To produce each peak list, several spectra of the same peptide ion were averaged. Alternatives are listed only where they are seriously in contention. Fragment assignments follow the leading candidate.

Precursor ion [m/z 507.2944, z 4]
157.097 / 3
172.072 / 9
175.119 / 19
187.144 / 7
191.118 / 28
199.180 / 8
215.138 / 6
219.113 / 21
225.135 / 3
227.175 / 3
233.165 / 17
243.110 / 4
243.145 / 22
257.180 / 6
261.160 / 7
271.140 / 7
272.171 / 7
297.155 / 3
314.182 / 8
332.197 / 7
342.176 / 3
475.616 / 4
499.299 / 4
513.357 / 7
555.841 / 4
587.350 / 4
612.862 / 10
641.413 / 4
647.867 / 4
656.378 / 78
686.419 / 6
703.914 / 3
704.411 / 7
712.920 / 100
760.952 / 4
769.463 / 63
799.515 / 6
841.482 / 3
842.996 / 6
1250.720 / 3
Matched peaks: y1 +R 175.119, y4(2+) +PIK 257.180, y6 +GA 641.413, y8 +EA 841.482, y9(2+) +R 499.299, y10(2+) +L 555.841, y11(2+) +N 612.862, y12(2+) +S 656.378, y13(2+) +L 712.920, y13(3+) 475.616, y14(2+) +L 769.463, y15(2+) +F 842.996, b3 +GGG 172.072, b4 +V 271.140, b5 +A 342.176, y12-17(2+) 647.867, y13-18(2+) 703.914, y13-17(2+) 704.411, y14-17(2+) 760.952, a4 243.145, a5 314.182, int. GV 157.097, int. AF-28 191.118, int. LL-28 199.180, int. AF 219.113, int. LL 227.175, int. FL-28 233.165, int. FL 261.160, int. AGAP 297.155, int. AFL 332.197
Sequence: GGGVAFLLSNLREAGAPIKR [high]
Molecular formula: C90H152N28O25
From protein: Ribonucleoside-diphosphate reductase 2 subunit alpha (nrdE, P39452)
Protein positions: 204-223
Species: Escherichia coli
Residues whose order the peaks leave open: E13-A14, G15-A16, P17-K19

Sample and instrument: Organism(s): Escherichia coli. Fragmented using HCD.